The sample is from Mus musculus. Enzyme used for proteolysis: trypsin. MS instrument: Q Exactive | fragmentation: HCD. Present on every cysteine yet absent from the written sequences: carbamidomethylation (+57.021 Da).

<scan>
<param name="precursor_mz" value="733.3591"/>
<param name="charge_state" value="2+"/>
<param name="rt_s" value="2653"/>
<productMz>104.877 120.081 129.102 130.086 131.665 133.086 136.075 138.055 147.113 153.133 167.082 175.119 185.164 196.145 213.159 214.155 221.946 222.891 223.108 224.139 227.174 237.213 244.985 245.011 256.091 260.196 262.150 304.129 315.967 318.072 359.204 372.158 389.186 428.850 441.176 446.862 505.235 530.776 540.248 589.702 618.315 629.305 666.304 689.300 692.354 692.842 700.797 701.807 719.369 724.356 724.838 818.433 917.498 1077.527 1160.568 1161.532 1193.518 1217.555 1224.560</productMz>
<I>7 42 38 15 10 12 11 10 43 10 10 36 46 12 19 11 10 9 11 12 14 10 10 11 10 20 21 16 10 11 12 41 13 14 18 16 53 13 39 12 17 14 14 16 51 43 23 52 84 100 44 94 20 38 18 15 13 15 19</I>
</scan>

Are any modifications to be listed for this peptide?
Yes, this peptide has oxidation on M3.

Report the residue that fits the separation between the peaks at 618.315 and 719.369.
The spacing comes out at 101.054. That corresponds to threonine (T), residue mass 101.048.

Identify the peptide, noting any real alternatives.
QLM(ox)CVVTLGGESR
Est. probability: 99%
Competing matches: nothing close

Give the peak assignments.
mz,ion
724.356,precursor-H2O 2+
818.433,y8
719.369,y7
505.235,y5
724.838,precursor-NH3 2+
372.158,b3-NH3
1077.527,y10
175.119,y1
262.150,y2
917.498,y9
1224.560,y11
1160.568,y11-CH4SO
618.315,y6
389.186,b3
224.139,b2-H2O
214.155,a2

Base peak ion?
The ion precursor-H2O 2+ accounts for m/z 724.356: the whole peptide after loss of water.

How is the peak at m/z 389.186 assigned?
Ion b3 is the peak at m/z 389.186: the first 3 residues (QLM), charge 1+.